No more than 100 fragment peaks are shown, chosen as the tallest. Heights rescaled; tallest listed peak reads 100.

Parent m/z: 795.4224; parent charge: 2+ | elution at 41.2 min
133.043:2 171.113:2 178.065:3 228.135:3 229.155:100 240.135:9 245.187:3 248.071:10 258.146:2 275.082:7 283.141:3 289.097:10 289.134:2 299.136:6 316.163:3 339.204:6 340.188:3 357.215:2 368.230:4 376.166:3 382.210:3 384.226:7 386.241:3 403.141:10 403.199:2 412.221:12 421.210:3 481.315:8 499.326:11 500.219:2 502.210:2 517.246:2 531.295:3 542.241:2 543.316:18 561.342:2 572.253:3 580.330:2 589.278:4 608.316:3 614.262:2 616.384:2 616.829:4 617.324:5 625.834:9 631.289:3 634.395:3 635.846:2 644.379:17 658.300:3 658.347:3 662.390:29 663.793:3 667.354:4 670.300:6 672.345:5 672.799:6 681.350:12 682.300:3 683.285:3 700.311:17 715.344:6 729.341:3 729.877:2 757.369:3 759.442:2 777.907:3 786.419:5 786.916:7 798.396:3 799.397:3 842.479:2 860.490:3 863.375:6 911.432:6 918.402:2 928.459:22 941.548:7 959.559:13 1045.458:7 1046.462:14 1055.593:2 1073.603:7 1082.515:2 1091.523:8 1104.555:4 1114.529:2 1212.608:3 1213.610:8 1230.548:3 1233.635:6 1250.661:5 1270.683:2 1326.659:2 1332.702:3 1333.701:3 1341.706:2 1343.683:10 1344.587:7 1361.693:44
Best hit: EKKIYPTVNC[Carbamidomethyl]QPL
Confidence: 99%
Molecular formula: C71H116N18O21S | Theoretical neutral mass: 1588.8283 Da | Precursor error: +1.2 ppm | Bonds covered: 11 of 12 | Protein match: Kininogen-1 (KNG1, P01042) | Taxon: Homo sapiens
Interpreted peaks:
- y2, 229.155
- b11, 1361.693
- b5, 662.390
- y8, 928.459
- int PTVNC[Carbamidomethyl]Q, 700.311
- b5-H2O, 644.379
- b8, 959.559
- int PTVN, 412.221
- b11++, 681.350
- b4, 499.326
- int C[Carbamidomethyl]Q, 289.097
- b11-H2O, 1343.683
- int NC[Carbamidomethyl]Q, 403.141
- b2-H2O, 240.135
- y9, 1091.523
- b4-H2O, 481.315
- b9, 1073.603
- int NC[Carbamidomethyl], 275.082
- b8-H2O, 941.548
- parent-NH3++, 786.916
- b10, 1233.635
- y3-H2O, 339.204
- y8-NH3, 911.432
- parent-H2O++, 786.419
- b11-H2O++, 672.345
- b10++, 617.324
- b3-H2O, 368.230
- b3, 386.241
- int PTVNC[Carbamidomethyl], 572.253
- b10-H2O++, 608.316
- a11, 1333.701
- a5, 634.395
- y11-NH3++, 658.347
- b7, 860.490
- y5, 631.289
- y3-NH3, 340.188
- y11, 1332.702
- y3, 357.215
- y4-NH3, 500.219
- b9-H2O, 1055.593
- b6, 759.442
- y4, 517.246
- b2, 258.146
- C(cam) immonium, 133.043
- y5-NH3, 614.262
- int VNC[Carbamidomethyl]Q, 502.210
- b7-H2O, 842.479
- b12++, 729.877

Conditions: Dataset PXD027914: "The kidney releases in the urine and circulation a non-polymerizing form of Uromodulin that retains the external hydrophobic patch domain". Species sampled: Homo sapiens. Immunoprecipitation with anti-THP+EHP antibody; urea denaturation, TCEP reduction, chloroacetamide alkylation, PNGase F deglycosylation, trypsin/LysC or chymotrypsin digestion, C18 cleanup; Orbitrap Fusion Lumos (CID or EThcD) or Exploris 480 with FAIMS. Sample conditions: method: Orbitrap Fusion Lumos, chymotrypsin digest, EThcD. Enzymatic digestion was performed using chymotrypsin. Fragment ions were generated by HCD.